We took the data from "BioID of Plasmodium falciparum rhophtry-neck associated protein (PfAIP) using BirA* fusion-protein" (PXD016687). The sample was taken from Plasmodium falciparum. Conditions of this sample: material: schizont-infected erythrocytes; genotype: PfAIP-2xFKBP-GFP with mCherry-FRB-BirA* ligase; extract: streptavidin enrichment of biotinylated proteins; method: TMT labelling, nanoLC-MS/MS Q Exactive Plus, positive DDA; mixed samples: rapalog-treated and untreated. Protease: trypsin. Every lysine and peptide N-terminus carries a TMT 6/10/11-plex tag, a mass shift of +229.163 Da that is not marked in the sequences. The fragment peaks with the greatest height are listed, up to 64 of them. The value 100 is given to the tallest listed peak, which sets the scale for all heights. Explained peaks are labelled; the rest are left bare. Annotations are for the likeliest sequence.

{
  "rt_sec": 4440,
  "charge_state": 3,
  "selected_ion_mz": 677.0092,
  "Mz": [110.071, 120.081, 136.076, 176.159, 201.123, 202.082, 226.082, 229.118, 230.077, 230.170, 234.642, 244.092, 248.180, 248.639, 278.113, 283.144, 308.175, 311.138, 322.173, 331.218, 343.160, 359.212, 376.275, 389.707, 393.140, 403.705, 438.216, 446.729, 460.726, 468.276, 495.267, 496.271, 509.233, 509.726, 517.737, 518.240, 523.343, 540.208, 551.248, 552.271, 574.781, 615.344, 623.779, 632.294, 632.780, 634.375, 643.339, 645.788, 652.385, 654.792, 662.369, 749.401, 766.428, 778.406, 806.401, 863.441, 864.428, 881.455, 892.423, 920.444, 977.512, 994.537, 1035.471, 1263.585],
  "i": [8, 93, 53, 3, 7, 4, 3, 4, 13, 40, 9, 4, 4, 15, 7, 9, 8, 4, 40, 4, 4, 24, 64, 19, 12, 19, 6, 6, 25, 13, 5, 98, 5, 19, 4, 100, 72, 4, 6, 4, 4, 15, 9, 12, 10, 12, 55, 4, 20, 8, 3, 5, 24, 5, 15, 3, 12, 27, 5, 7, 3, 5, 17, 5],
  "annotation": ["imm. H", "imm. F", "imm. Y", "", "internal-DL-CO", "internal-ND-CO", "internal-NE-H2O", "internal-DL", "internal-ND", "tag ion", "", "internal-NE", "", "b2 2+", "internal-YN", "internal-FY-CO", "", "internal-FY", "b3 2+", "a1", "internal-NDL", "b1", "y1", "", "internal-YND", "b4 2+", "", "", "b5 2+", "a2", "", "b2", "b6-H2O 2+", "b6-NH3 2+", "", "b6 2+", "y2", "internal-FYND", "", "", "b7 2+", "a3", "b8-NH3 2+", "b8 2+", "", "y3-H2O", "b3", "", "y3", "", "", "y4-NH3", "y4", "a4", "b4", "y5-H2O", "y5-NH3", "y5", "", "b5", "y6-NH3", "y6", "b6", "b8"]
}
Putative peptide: EHFYNDLDNEFK - 99%
Calculated monoisotopic mass: 2027.9995 Da | Precursor error: +3.1 ppm | Bonds covered: 11 of 11 | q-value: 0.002 | Protein match: Rhoptry neck protein 3 (PF3D7_1252100, Q8I4R5) | Taxon: Plasmodium falciparum | Observed mass: 2028.006 Da | Residues the ladder does not order: none